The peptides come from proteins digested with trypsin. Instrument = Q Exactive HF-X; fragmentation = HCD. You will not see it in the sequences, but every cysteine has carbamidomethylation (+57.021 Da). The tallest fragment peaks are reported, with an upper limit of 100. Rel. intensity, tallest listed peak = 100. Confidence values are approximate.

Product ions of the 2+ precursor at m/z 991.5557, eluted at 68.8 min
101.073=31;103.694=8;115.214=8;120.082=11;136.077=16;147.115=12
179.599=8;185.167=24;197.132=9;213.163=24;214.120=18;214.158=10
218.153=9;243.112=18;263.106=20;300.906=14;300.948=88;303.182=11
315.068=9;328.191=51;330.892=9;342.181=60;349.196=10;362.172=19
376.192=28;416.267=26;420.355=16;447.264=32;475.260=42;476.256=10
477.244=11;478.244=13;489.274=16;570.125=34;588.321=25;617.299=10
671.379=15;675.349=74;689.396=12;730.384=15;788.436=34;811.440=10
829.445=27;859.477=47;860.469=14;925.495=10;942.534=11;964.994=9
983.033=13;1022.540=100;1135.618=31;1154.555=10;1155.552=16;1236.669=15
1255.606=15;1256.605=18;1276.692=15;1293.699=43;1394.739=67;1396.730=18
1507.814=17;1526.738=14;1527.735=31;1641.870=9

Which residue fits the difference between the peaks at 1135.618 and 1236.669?
A gap of 101.051 fits threonine (T), residue mass 101.048.

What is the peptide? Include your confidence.
1) IVDFLTGTIYAISGDIQR: 90%

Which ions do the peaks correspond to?
1022.540 y9 | 675.349 y6 | 1394.739 y13 | 328.191 b3 | 859.477 y8 | 1293.699 y12 | 475.260 b4 | 788.436 y7 | 447.264 a4 | 101.073 imm Q | 1135.618 y10 | 376.192 internal-DFL | 829.445 b8-H2O | 416.267 y3 | 588.321 y5 | 185.167 a2 | 213.163 b2 | 263.106 internal-DF | 1507.814 y14 | 136.077 imm Y | 671.379 b6-H2O | 1236.669 y11 | 983.033 precursor-NH3^2+ | 689.396 b6 | 303.182 y2 | 477.244 internal-DFLT | 942.534 b9-H2O | 120.082 imm F

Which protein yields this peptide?
Cell division protein SepF (sepF, A0AAW8RAY9, Carnobacterium divergens), residues 119 to 136.

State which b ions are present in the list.
b2, b3, b4 and b6.